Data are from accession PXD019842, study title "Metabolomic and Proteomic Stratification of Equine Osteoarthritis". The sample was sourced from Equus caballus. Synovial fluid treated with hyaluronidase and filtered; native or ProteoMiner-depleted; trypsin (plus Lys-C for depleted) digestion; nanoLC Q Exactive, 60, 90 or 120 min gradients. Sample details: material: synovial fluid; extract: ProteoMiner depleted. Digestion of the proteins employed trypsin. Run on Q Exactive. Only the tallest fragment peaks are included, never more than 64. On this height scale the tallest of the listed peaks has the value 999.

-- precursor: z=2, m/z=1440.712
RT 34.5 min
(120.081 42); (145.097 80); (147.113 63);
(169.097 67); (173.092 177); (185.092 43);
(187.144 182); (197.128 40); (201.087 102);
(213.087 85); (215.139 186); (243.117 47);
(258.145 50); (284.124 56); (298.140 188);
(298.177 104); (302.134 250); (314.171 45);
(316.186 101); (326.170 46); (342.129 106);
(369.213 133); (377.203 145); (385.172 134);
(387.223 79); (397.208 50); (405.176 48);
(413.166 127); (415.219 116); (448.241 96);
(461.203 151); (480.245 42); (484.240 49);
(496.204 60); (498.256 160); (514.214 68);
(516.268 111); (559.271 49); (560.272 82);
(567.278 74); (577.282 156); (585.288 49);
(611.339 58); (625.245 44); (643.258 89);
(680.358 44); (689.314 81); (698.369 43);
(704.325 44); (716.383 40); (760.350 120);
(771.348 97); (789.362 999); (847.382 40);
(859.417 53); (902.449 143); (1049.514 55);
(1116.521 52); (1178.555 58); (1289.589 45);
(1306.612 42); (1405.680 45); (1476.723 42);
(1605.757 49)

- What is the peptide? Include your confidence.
  TITAELSPAEYVEAVQEFIPDEATEK
Certainty: 99%

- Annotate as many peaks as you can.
    147.11 y1
  377.20 y3
  448.24 y4
  577.28 y5
  789.36 y7
  902.45 y8
  1049.51 y9
  1178.56 y10
  1306.61 y11
  1405.68 y12
  1476.72 y13
  1605.76 y14
  215.14 b2
  316.19 b3
  387.22 b4
  516.27 b5
  716.38 b7
  258.15 y2-H2O
  559.27 y5-H2O
  771.35 y7-H2O
  1289.59 y11-NH3
  197.13 b2-H2O
  298.18 b3-H2O
  369.21 b4-H2O
  498.26 b5-H2O
  611.34 b6-H2O
  698.37 b7-H2O
  187.14 a2
  145.10 int(TA-CO)
  169.10 int(PA)
  173.09 int(TA)
  185.09 int(SP)
  201.09 int(AE)
  213.09 int(PD)
  284.12 int(TAE-H2O)
  298.14 int(PAE)
  302.13 int(TAE)
  314.17 int(AEL)
  326.17 int(IPD)
  342.13 int(PDE)
  385.17 int(SPAE)
  405.18 int(QEF)
  413.17 int(PDEA)
  415.22 int(ITAE)
  461.20 int(PAEY)
  514.21 int(PDEAT)
  560.27 int(PAEYV)
  643.26 int(PDEATE)
  689.31 int(PAEYVE)
  120.08 imm. F